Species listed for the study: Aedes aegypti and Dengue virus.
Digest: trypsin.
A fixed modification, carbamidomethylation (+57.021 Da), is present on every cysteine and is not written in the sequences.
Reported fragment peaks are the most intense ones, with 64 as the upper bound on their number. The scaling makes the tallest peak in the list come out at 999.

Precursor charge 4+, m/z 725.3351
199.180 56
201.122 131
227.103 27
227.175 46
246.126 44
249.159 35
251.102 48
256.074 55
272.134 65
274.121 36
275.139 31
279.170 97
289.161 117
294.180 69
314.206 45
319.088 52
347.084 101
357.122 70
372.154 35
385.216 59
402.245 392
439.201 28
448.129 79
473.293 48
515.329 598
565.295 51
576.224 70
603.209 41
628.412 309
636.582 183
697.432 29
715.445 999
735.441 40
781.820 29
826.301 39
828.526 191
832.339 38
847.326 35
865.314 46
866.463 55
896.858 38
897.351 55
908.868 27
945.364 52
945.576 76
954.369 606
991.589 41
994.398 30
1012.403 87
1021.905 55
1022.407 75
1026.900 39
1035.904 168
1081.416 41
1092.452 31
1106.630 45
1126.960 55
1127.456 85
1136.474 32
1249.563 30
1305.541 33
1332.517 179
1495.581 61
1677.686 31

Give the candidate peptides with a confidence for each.
[Delta:H(2)C(2)]-CCTKPESERMPCTEDYLSLILNR
Conf.: 90%

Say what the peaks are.
- 289.161: y2 +NR
- 402.245: y3 +L
- 515.329: y4 +I
- 628.412: y5 +L
- 715.445: y6 +S
- 828.526: y7 +L
- 991.589: y8 +Y
- 1106.630: y9 +D
- 347.084: b2 +[Delta:H(2)C(2)]-CC
- 448.129: b3 +T
- 576.224: b4 +K
- 1305.541: b10
- 781.820: b12++ +PC
- 832.339: b13++ +T
- 896.858: b14++ +E
- 954.369: b15++ +D
- 636.582: b15+++
- 1035.904: b16++ +Y
- 1092.452: b17++ +L
- 272.134: y2-NH3
- 385.216: y3-NH3
- 697.432: y6-H2O
- 945.364: b15-H2O++
- 1026.900: b16-H2O++
- 1126.960: b18-H2O++
- 1127.456: b18-NH3++
- 319.088: a2
- 199.180: int. LI-CO
- 201.122: int. LS
- 227.103: int. PE
- 227.175: int. LI
- 314.206: int. LSL
- 603.209: int. PCTED

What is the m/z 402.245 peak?
The peak at m/z 402.245 belongs to y3, i.e. the last 3 residues (LNR), charge 1+.

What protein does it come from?
Albumin (ALB, P02769, Bos taurus), residues 460 to 482.